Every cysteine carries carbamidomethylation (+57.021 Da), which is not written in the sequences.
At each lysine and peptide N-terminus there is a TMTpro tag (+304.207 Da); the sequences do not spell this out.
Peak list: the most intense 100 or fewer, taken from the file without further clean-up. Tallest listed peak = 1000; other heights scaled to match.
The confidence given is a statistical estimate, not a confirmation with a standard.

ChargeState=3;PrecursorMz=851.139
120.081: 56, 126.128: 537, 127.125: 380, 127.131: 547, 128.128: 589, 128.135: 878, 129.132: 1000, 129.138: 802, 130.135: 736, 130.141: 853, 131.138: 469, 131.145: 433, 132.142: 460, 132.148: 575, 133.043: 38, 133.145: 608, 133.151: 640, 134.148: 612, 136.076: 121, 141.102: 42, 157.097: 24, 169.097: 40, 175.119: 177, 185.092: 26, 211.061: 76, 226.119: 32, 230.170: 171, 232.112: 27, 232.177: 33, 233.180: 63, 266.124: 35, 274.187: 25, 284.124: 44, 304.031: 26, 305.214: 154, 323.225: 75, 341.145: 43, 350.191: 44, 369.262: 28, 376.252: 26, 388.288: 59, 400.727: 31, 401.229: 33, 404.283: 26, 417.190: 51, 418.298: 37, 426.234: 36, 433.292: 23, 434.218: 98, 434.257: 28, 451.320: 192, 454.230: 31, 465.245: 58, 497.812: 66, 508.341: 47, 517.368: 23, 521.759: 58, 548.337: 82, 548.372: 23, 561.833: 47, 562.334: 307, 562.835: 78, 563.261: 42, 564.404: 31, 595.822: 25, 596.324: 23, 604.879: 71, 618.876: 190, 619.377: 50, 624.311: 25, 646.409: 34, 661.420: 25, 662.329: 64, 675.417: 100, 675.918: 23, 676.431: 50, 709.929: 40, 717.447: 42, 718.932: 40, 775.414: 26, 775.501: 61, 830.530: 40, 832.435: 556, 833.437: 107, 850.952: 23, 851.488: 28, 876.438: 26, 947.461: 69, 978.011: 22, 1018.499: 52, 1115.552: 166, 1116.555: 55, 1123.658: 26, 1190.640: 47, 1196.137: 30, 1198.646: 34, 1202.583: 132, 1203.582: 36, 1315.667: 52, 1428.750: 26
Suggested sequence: KQEELLSPADGIVECVR 0.99
Modifications: only the fixed ones; Formula: C98[13C]14H189N25[15N]4O35S; Monoisotopic mass: 2550.3973 Da; Share of listed intensity explained: 86%; From protein: Thymidine phosphorylase (Tymp, Q5FVR2); Protein's organism: Rattus norvegicus; Stretches of unproven order: none
What each peak is: 175.119 is y1, 274.187 is y2, 434.218 is y3, 563.261 is y4, 662.329 is y5, 775.414 is y6, 832.435 is y7, 947.461 is y8, 1018.499 is y9, 1115.552 is y10, 1202.583 is y11, 1315.667 is y12, 1428.750 is y13, 369.262 is b1²⁺, 433.292 is b2²⁺, 497.812 is b3²⁺, 1123.658 is b4, 562.334 is b4²⁺, 618.876 is b5²⁺, 675.417 is b6²⁺, 718.932 is b7²⁺, 417.190 is y3-NH3, 709.929 is b7-H2O²⁺, 141.102 is int(PA-CO), 157.097 is int(SP-CO), 169.097 is int(PA), 185.092 is int(SP), 284.124 is int(PAD), 341.145 is int(PADG), 454.230 is int(PADGI), 133.043 is imm C(cam), 305.214 is tag ion, 126.128 is reporter ion, 127.125 is reporter ion, 127.131 is reporter ion, 128.128 is reporter ion, 128.135 is reporter ion, 129.132 is reporter ion, 129.138 is reporter ion, 130.135 is reporter ion, 130.141 is reporter ion, 131.138 is reporter ion, 131.145 is reporter ion, 132.142 is reporter ion, 132.148 is reporter ion, 133.145 is reporter ion, 133.151 is reporter ion, 134.148 is reporter ion, 562.835 is b4²⁺ M+1, 619.377 is b5²⁺ M+1, 675.918 is b6²⁺ M+1, 833.437 is y7 M+1, 1116.555 is y10 M+1, 1203.582 is y11 M+1

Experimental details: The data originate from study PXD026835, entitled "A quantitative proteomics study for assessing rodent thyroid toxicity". The sample under study is from Rattus norvegicus. Sample details: strain: Wistar (RjHan:WI), male; material: liver; fraction: 2. Protease used: trypsin. Instrument = Q Exactive HF; fragmentation = HCD.